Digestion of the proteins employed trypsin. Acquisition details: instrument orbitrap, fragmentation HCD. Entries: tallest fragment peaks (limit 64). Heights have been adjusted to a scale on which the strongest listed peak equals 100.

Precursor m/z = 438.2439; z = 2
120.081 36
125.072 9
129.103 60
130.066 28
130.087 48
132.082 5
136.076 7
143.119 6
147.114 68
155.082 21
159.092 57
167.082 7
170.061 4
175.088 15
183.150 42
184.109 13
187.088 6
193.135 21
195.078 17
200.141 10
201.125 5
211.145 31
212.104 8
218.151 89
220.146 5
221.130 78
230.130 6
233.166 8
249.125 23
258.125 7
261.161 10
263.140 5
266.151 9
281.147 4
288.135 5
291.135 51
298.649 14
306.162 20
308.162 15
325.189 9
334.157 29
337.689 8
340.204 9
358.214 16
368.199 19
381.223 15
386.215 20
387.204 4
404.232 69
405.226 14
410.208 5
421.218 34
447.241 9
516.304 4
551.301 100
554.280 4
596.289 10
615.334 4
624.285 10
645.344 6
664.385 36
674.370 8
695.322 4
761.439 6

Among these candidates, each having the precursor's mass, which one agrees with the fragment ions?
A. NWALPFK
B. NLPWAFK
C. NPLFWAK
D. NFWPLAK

Candidate C.

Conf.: firm
Peak annotations: 120.081 is imm F; 129.103 is y_1-H2O; 130.087 is y_1-NH3; 147.114 is y_1; 159.092 is imm W; 183.150 is PL-CO internal; 184.109 is a_2; 195.078 is b_2-NH3; 200.141 is y_2-H2O; 201.125 is y_2-NH3; 211.145 is PL internal; 212.104 is b_2; 218.151 is y_2; 230.130 is WA-CO internal; 233.166 is LF-CO internal; 258.125 is WA internal; 261.161 is LF internal; 306.162 is FW-CO internal; 308.162 is b_3-NH3; 325.189 is b_3; 334.157 is FW internal; 358.214 is PLF internal; 381.223 is y_6²⁺; 387.204 is y_3-NH3; 404.232 is y_3; 447.241 is LFW internal; 551.301 is y_4; 615.334 is PLFWA internal; 664.385 is y_5; 761.439 is y_6